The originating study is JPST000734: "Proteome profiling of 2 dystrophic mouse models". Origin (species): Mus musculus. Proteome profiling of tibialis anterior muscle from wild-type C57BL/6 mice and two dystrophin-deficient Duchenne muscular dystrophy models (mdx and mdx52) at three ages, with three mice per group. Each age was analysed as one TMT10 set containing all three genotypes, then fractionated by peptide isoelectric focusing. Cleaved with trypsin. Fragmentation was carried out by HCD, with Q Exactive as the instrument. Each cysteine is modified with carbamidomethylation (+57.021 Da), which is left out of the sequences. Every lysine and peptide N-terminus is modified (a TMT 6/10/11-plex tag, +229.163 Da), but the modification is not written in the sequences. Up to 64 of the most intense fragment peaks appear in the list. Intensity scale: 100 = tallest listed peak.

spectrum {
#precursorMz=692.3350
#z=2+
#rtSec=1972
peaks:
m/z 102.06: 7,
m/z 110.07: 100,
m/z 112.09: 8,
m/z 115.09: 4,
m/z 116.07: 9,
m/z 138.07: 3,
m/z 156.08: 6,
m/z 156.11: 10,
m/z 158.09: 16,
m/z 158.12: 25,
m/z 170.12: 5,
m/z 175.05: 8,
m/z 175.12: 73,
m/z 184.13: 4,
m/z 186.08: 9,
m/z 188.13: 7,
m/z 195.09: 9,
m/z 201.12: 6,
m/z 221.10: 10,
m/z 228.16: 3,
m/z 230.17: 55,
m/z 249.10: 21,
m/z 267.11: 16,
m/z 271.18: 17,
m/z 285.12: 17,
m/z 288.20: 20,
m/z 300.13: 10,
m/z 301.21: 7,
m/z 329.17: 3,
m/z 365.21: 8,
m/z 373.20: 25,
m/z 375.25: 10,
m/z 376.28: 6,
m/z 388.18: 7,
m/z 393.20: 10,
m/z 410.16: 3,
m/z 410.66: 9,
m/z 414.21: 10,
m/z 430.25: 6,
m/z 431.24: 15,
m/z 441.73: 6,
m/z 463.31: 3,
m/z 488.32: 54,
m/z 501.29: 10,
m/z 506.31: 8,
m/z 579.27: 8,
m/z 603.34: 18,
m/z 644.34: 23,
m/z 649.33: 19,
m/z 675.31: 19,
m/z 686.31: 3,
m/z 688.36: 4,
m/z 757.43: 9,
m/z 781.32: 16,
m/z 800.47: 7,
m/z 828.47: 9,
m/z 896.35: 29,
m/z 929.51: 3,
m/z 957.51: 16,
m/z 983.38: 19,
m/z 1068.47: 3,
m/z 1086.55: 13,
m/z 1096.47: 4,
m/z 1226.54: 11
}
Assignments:
175.12: y(1) +R
288.20: y(2) +L
488.32: y(4) +SI
603.34: y(5) +D
393.20: b(1) +M(+31.99)
579.27: b(3) +GE
781.32: b(5) +SD
896.35: b(6) +D
983.38: b(7) +S
1096.47: b(8) +I
158.09: y(1)-17
271.18: y(2)-17
365.21: a(1)
1068.47: a(8)
102.06: imm E
112.09: imm R-17
230.17: tag ion
Leading candidate: M(+31.99)GESDDSILR
Reliability: highly likely, 90%
PTMs: dioxidation on M1; Error: +0.3 ppm; Share of listed intensity explained: 40%; Observed mass: 1382.655 Da